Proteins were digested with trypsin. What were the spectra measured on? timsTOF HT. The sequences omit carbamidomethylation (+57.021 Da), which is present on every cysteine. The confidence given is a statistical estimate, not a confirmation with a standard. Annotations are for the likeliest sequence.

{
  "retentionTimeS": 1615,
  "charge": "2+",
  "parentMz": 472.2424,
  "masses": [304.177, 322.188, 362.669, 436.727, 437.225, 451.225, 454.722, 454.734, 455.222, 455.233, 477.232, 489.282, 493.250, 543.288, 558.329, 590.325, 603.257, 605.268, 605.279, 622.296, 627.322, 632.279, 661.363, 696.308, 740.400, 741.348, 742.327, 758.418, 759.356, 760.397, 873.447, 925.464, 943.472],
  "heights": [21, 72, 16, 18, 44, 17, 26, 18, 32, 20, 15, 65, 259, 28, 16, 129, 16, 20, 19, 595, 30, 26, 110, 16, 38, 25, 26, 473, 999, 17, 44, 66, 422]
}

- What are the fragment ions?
  493.250,y4
622.296,y5
759.356,y6
436.727,y7^2
322.188,b3
451.225,b4
605.268,y5-NH3
741.348,y6-H2O
742.327,y6-NH3
304.177,b3-H2O
943.472,precursor

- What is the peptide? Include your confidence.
  AIHEGFNR
Certainty: 98%
Alternative assignments: none

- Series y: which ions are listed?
  y4, y5, y6 and y7.